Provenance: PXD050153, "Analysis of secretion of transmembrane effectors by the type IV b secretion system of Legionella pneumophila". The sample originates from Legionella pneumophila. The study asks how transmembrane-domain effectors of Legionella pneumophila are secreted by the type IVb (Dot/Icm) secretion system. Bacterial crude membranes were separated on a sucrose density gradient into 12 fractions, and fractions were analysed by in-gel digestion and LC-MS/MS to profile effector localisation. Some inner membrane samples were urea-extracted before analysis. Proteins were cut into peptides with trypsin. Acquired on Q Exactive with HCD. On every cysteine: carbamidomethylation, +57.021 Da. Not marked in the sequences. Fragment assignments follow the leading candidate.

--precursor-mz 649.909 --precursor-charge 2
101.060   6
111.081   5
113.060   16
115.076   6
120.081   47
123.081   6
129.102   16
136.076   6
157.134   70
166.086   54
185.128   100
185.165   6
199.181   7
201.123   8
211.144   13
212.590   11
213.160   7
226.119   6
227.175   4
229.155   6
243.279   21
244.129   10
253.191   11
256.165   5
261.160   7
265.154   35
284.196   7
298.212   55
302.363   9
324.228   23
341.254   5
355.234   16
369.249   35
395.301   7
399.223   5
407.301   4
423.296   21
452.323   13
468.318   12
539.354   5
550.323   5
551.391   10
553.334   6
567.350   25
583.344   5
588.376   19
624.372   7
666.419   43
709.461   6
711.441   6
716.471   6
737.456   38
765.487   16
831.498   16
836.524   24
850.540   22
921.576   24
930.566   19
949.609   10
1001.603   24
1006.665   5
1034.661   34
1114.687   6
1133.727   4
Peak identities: 166.086 -> y1 | 265.154 -> y2 | 588.376 -> y5 | 716.471 -> y6 | 831.498 -> y7 | 930.566 -> y8 | 1001.603 -> y9 | 1114.687 -> y10 | 185.128 -> b2 | 298.212 -> b3 | 369.249 -> b4 | 468.318 -> b5 | 583.344 -> b6 | 711.441 -> b7 | 921.576 -> b9 | 1034.661 -> b10 | 1133.727 -> b11 | 157.134 -> a2 | 341.254 -> a4 | 1006.665 -> a10 | 185.165 -> internal-LV-CO | 199.181 -> internal-LI-CO | 211.144 -> internal-PL | 213.160 -> internal-LV | 227.175 -> internal-LI | 244.129 -> internal-DK | 284.196 -> internal-IAV | 324.228 -> internal-PLL | 399.223 -> internal-IAVD | 423.296 -> internal-PLLV | 452.323 -> internal-KPLL | 120.081 -> Imm-F
Peptide call: ALIAVDKPLLVF
Certainty: confident
Modified residues: none; Calculated monoisotopic mass: 1297.8010 Da; Matched intensity: 64%; Residues the ladder does not order: A1-L2, P8-L9